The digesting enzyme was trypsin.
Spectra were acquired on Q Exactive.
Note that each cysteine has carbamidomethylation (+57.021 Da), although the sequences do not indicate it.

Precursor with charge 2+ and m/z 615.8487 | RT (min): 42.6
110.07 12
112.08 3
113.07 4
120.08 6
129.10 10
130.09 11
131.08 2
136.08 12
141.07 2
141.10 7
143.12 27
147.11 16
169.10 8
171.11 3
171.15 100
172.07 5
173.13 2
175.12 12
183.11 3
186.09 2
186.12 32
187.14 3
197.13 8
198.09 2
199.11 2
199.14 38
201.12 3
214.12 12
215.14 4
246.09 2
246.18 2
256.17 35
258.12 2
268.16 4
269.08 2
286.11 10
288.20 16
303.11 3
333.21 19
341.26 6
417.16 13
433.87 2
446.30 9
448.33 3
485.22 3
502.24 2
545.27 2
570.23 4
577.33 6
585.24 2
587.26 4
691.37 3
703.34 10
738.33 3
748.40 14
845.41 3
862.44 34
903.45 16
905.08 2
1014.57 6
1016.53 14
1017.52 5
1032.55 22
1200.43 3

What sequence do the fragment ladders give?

The uncharged mass of the precursor at m/z 615.8487 (2+) is 1229.683 Da.

With water plus a proton (19.018) as the starting point, the y ladder from the C-terminus reads:
y1 147.11: +128.09 = K
y2 246.18: +99.07 = V
y3 333.21: +87.03 = S
y4 446.30: +113.09 = L/I
y5 577.33: +131.03 = M
y7 748.40: +171.07 = possibly G + N (order not shown)
y8 862.44: +114.04 = N
y10 1032.55: +170.11 = possibly A + V, or G + L/I (order not shown)
Whole peptide (MH+) minus the last y ion: 198.14 = maybe V + V

Beginning at a proton (1.007), read the b ions from the N-terminus:
b2 199.14: +198.13 = maybe V + V
b3 256.17: +57.03 = G

Joining the ladders at b 256.17 and y 862.44: 113.09 = L/I

Putting the steps together: (198.13 Da)GLN(171.07 Da)MLSVK. This is not a full sequence. Mass does not tell L from I, so L stands for either.

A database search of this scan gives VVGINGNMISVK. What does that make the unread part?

198.13 Da is VV, whose residues add up to 198.137.
171.07 Da is GN, whose residues add up to 171.064.
Whole peptide: calculated 1229.680 Da, measured 1229.683.

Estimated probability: 99%
Explained peaks: y1-H2O at 129.10 | y1-NH3 at 130.09 | int(GI-CO) at 143.12 | y1 at 147.11 | int(GI) at 171.11 | a2 at 171.15 | int(NG) at 172.07 | int(IS-CO) at 173.13 | int(IS-H2O) at 183.11 | b2 at 199.14 | int(IS) at 201.12 | int(NM) at 246.09 | y2 at 246.18 | b3 at 256.17 | int(NGN) at 286.11 | int(GNM) at 303.11 | y3 at 333.21 | int(NGNM) at 417.16 | y4 at 446.30 | y5 at 577.33 | y7 at 748.40 | y8-NH3 at 845.41 | y8 at 862.44 | y10 at 1032.55